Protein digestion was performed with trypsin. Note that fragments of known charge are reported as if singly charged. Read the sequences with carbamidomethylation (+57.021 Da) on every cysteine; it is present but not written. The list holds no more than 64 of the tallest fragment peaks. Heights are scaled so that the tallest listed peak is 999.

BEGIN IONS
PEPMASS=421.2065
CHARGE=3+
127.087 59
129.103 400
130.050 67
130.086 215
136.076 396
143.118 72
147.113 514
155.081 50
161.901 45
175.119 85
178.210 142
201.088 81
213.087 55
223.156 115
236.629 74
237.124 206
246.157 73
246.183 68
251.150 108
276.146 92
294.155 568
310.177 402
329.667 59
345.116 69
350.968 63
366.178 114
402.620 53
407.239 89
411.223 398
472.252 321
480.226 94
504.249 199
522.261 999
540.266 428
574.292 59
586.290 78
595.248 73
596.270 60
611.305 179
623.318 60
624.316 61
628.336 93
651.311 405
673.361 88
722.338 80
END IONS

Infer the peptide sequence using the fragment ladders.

The uncharged mass of the precursor at m/z 421.2065 (3+) is 1260.598 Da.

y fragments, read from the C-terminus, starting with one water and one proton (19.018):
y1 147.113: +128.095 = K
y2 310.177: +163.064 = Y
y3 411.223: +101.046 = T
y4 540.266: +129.043 = E
y5 611.305: +71.039 = A
End of the y ladder to MH+: 650.30 = a gap of unknown composition

Stepping through the b ions from the N-terminus, beginning from a proton (1.007):
b? 294.155: +293.148 = a gap that fits H + R (order open)
b? 407.239: +113.084 = L/I
b? 522.261: +115.022 = D
b? 651.311: +129.050 = E
b? 722.338: +71.027 = A

The steps fix {293.148}LDEAETYK, where a mass stands for residues that they leave open. L stands for leucine or isoleucine, which have the same mass.

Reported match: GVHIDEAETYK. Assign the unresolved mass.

The gap of 293.148 is GVH, calculated 293.149.
Its calculated mass is 1260.599 Da, and the precursor gives 1260.598.

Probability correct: 99%
Labelled peaks:
129.103 → a2
130.086 → y1-NH3
136.076 → Imm-Y
147.113 → y1
201.088 → int EA
223.156 → int HI-CO
251.150 → int HI
276.146 → b3-H2O
294.155 → b3
310.177 → y2
366.178 → int HID
407.239 → b4
411.223 → y3
504.249 → b5-H2O
522.261 → b5
540.266 → y4
611.305 → y5
623.318 → a6
651.311 → b6
722.338 → b7